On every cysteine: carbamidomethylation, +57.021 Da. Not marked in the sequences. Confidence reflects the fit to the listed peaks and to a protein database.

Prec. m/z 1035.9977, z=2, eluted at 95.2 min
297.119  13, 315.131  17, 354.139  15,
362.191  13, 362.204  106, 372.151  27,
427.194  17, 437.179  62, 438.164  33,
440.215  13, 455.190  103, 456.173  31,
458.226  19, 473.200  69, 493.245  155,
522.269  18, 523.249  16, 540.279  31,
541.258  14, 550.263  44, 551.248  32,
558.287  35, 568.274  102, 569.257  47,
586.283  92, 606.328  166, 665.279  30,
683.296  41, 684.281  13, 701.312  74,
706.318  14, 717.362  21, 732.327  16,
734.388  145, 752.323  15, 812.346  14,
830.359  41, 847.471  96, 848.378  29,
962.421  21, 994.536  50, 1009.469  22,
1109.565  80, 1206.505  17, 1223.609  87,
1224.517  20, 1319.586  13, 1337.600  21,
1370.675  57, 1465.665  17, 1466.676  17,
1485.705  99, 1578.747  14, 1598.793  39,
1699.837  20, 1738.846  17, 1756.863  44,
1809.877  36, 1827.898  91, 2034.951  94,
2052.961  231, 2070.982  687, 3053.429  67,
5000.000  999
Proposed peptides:
* ENAGTIDFNDFLQLMSQK (99%)
PTMs: none
Calculated mass: 2069.9728 Da
Share of listed intensity explained: 61%
Bond coverage: 14 of 17
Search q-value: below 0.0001
Measured neutral mass: 2069.981 Da
Residues whose order the peaks leave open: E1-N2, S16-K18
Fragment annotation: {"y3 +SQK": 362.204, "y4 +M": 493.245, "y5 +L": 606.328, "y6 +Q": 734.388, "y7 +L": 847.471, "y8 +F": 994.536, "y9 +D": 1109.565, "y10 +N": 1223.609, "y11 +F": 1370.675, "y12 +D": 1485.705, "y13 +I": 1598.793, "y14 +T": 1699.837, "y15 +G": 1756.863, "y16 +A": 1827.898, "b3 +ENA": 315.131, "b4 +G": 372.151, "b5 +T": 473.200, "b6 +I": 586.283, "b7 +D": 701.312, "b8 +F": 848.378, "b9 +N": 962.421, "b11 +DF": 1224.517, "b12 +L": 1337.600, "b13 +Q": 1465.665, "b14 +L": 1578.747, "y6-NH3": 717.362, "y15-H2O": 1738.846, "y16-H2O": 1809.877, "b3-H2O": 297.119, "b4-H2O": 354.139, "b5-H2O": 455.190, "b5-NH3": 456.173, "b6-H2O": 568.274, "b6-NH3": 569.257, "b7-H2O": 683.296, "b7-NH3": 684.281, "b11-H2O": 1206.505, "b12-H2O": 1319.586, "a6": 558.287, "parent": 2070.982, "b13 13C": 1466.676}

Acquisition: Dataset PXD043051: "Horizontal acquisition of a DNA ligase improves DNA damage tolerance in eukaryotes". The sample material stems from Adineta vaga. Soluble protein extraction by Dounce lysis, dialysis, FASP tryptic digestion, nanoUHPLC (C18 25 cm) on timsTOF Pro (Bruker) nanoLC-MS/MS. Conditions of this sample: material: whole animal soluble protein extract. Enzymatic digestion was performed using trypsin. Measured on timsTOF Pro.